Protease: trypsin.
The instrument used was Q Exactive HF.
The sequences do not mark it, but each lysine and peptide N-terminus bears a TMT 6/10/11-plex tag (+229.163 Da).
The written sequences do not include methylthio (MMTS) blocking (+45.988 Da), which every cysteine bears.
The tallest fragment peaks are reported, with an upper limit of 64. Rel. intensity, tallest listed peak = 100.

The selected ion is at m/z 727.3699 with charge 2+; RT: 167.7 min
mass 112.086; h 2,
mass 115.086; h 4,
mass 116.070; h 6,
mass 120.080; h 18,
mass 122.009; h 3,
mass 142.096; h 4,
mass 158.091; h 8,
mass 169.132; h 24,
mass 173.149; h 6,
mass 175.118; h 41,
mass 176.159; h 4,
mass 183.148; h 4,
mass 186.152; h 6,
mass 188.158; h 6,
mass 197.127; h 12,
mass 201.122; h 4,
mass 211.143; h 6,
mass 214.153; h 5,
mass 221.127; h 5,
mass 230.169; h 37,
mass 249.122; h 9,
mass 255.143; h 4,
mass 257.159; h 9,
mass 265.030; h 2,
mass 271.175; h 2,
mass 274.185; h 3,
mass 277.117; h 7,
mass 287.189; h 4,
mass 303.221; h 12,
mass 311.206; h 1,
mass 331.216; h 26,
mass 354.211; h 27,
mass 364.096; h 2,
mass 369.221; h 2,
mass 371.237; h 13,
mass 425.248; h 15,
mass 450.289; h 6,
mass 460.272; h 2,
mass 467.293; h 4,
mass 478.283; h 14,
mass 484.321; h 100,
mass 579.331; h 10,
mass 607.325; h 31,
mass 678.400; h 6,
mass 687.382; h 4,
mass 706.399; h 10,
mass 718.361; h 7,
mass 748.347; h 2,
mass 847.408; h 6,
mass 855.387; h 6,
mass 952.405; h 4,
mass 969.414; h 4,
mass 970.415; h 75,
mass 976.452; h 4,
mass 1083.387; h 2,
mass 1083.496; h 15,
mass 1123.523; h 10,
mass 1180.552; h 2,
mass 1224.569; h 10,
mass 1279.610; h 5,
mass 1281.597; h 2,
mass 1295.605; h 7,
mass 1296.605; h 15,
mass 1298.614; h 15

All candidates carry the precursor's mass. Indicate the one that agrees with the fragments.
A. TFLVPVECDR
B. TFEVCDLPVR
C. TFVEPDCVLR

B fits best.

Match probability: 99%
Fragment annotation: 112.09 = immonium R-NH3 | 120.08 = immonium F | 158.09 = y1-NH3 | 169.13 = int. PV-CO | 175.12 = y1 | 183.15 = int. LP-CO | 197.13 = int. PV | 211.14 = int. LP | 230.17 = tag ion | 249.12 = int. FE-CO | 257.16 = y2-NH3 | 265.03 = int. CD | 274.19 = y2 | 277.12 = int. FE | 303.22 = a1 | 331.22 = b1 | 354.21 = y3-NH3 | 364.10 = int. VCD | 371.24 = y3 | 450.29 = a2 | 460.27 = b2-H2O | 467.29 = y4-NH3 | 478.28 = b2 | 484.32 = y4 | 579.33 = a3 | 607.33 = b3 | 678.40 = a4 | 706.40 = b4 | 718.36 = prec-H2O^2 | 748.35 = y6 | 847.41 = y7 | 855.39 = b5 | 952.41 = b6-H2O | 970.42 = b6 | 976.45 = y8 | 1083.50 = b7 | 1123.52 = y9 | 1180.55 = b8 | 1279.61 = b9